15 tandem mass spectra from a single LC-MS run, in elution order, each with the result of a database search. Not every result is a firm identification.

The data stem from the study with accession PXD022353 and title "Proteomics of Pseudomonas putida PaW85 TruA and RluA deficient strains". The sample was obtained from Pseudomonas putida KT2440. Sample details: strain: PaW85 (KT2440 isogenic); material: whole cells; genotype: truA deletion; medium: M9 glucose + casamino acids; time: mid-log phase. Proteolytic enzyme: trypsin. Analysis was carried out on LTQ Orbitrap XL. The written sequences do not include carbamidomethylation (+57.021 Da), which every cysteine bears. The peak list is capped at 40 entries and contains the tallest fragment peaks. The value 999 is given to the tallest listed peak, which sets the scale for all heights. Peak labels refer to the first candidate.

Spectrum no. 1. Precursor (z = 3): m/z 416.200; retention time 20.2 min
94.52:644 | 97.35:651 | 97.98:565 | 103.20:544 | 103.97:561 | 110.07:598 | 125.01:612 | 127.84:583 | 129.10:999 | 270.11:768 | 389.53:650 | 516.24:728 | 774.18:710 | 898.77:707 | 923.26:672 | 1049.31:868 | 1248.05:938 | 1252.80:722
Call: unidentified

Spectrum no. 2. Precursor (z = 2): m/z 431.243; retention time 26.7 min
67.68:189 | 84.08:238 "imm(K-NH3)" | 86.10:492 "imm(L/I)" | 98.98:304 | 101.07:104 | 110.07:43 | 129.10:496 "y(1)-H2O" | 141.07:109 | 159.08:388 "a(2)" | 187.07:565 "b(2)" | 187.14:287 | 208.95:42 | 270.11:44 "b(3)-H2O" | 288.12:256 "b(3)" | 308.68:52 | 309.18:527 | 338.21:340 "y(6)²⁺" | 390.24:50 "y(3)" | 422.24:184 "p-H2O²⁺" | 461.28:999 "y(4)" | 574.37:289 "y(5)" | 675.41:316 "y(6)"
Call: GETIASRK
Posterior probability: 85%
Could also be: other, 15%
Molecular formula: C35H64N12O13
Calculated monoisotopic mass: 860.4716 Da
Bonds covered: 4 of 7
Protein match: Transketolase (tktA, Q88D62)
Protein's organism: Pseudomonas putida
Residues the ladder does not order: G1-E2, S6-K8

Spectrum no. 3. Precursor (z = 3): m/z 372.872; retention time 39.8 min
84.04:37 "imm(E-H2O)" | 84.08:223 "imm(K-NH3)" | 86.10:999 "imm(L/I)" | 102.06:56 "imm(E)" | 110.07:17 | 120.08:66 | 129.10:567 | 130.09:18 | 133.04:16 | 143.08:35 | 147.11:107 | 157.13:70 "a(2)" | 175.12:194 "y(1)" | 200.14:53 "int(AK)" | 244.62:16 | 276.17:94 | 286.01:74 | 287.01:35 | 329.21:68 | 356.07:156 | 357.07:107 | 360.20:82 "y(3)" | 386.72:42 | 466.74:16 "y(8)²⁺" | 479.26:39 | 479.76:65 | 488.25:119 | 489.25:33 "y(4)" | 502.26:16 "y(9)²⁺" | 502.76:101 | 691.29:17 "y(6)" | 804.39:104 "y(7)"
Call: LAKLDSEANR
Posterior probability: 98%
Molecular formula: C46H81N15O17
Calculated monoisotopic mass: 1115.5935 Da
Bonds covered: 7 of 9
Protein match: Thioredoxin 2 (trxC, Q88CW1)
Protein's organism: Pseudomonas putida
Residues the ladder does not order: D5-S6, A8-N9

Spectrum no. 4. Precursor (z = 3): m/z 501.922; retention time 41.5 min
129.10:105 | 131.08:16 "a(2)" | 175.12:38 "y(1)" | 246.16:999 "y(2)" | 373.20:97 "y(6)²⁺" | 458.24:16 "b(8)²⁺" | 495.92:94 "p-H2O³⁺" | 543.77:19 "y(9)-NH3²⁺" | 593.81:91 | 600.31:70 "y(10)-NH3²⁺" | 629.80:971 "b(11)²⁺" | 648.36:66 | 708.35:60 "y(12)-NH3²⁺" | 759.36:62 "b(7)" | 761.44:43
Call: ASEISRDRVEDAR
Posterior probability: 75%
Could also be: other, 25%

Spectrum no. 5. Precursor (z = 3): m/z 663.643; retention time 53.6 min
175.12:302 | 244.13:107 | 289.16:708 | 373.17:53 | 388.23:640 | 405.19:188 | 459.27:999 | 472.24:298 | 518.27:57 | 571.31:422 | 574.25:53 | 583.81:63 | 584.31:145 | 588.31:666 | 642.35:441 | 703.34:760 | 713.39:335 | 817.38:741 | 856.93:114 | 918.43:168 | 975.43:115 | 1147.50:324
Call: unidentified

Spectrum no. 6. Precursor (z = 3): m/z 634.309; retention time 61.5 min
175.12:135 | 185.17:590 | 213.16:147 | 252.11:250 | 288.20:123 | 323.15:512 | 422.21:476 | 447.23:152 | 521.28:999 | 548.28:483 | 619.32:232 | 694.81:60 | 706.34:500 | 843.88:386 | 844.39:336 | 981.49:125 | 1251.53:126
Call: no reliable match

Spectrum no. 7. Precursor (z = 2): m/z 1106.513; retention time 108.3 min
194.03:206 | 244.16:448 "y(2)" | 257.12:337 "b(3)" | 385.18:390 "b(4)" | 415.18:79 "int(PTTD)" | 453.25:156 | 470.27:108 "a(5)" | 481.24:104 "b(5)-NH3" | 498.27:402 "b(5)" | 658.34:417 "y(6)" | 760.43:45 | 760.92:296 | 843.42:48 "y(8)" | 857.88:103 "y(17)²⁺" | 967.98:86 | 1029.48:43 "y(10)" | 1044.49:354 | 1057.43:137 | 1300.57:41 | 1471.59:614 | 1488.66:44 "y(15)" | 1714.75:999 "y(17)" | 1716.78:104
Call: AGQQLPEGMGVDADGQPTTDPK
Posterior probability: 70%
Could also be: AGQQLPEGMGVDANGEPTTDPK, 20%
Another sequence also explains some of the peaks.

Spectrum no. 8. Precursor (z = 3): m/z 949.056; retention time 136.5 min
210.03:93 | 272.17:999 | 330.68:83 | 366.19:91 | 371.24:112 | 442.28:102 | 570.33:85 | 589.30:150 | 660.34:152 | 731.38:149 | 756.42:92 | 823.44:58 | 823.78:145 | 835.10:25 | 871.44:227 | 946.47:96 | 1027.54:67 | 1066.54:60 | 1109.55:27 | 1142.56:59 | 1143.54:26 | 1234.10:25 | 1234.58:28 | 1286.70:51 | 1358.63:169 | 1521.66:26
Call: unidentified

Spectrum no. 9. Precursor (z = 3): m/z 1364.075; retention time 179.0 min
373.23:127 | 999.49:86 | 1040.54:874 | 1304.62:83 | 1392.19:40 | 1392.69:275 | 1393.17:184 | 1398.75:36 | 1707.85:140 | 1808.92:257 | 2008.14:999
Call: not identified

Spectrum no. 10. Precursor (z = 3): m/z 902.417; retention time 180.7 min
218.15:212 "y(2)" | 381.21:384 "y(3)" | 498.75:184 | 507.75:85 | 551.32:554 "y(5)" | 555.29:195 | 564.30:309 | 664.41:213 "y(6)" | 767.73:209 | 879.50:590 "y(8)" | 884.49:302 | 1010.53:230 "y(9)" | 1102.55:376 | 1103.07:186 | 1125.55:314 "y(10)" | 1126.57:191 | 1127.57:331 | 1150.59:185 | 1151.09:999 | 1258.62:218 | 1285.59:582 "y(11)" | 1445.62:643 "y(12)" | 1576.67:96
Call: GLDKSHNFTLM[+15.9949]CCDMSQLGLYAK
Posterior probability: 85%
Could also be: other, 15%
Molecular formula: C114H181N31O37S4
Calculated monoisotopic mass: 2704.2118 Da
Bonds covered: 9 of 22
Protein match: L-threonylcarbamoyladenylate synthase (BGP82_18910, A0A2S3WTS6)
Protein's organism: Pseudomonas putida
Residues the ladder does not order: G1-M11, S16-Q17, G19-L20, A22-K23

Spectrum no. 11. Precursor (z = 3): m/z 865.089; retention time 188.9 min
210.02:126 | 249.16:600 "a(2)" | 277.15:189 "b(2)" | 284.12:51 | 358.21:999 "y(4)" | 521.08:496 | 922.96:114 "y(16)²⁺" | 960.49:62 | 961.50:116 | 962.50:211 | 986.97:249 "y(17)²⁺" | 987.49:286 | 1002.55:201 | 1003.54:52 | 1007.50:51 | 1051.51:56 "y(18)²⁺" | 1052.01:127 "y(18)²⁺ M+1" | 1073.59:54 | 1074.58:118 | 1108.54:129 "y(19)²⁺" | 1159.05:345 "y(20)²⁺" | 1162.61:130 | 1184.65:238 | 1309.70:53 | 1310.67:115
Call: YLTNEQFDQWVRPENMLAPGGK
Posterior probability: 90%
Molecular formula: C116H173N31O35S
Calculated monoisotopic mass: 2592.2431 Da
Bonds covered: 6 of 21
Protein match: Fumarate hydratase class II (fumC, Q88M20)
Protein's organism: Pseudomonas putida
Residues the ladder does not order: Y1-L2, F7-A18, P19-K22

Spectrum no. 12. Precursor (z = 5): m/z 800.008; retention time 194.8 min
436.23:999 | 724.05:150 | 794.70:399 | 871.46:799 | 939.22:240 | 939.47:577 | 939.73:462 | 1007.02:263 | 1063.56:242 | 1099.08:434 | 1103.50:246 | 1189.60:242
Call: unknown

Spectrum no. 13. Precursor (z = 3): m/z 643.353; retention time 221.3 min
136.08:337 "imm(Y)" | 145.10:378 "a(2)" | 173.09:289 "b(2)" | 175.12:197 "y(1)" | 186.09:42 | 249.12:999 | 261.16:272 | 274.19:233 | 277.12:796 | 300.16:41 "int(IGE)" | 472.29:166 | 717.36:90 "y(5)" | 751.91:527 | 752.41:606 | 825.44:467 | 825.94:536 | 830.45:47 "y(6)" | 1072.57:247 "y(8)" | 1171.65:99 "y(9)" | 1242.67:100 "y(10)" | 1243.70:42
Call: TAIGELTAVELLELYHR
Posterior probability: 90%
Molecular formula: C87H142N22O27
Calculated monoisotopic mass: 1927.0415 Da
Bonds covered: 7 of 16
Protein match: Amidase family protein (PP_0613, Q88Q82)
Protein's organism: Pseudomonas putida
Residues the ladder does not order: T1-A2, I3-T7, E10-L11, E13-H16

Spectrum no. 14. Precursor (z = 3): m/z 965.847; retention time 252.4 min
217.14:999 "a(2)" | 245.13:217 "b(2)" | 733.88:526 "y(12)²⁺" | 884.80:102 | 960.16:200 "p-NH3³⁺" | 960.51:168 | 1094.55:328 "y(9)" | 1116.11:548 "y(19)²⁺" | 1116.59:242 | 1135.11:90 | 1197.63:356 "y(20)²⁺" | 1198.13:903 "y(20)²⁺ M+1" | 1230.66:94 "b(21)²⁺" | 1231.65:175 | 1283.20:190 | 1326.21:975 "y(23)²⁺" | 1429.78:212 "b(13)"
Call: MLSGLYGLLRPLDLMQPYRLEMGTK
Posterior probability: 90%
Molecular formula: C130H215N33O35S3
Calculated monoisotopic mass: 2894.5220 Da
Bonds covered: 6 of 24
Protein match: UPF0246 protein PP_1289 (PP_1289, Q88NC3)
Protein's organism: Pseudomonas putida
Residues the ladder does not order: M1-L2, S3-L5, G7-D13, L14-Q16, P17-E21, M22-K25

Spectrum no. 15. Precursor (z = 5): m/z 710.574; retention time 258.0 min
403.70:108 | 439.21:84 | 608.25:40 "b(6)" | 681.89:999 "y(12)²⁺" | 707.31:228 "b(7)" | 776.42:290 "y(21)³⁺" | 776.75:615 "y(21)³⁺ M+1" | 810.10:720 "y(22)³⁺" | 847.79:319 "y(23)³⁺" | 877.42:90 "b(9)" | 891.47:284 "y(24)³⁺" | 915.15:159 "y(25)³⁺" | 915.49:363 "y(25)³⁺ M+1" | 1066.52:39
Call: CVGGYAVVAMITGYGIVGFRDPHGIRPVVFGQR
Posterior probability: 90%
Molecular formula: C161H250N46O41S2
Calculated monoisotopic mass: 3547.8333 Da
Bonds covered: 8 of 32
Protein match: Amidophosphoribosyltransferase (purF, Q88LD5)
Protein's organism: Pseudomonas putida
Residues the ladder does not order: C1-A6, G13-D21, P22-R33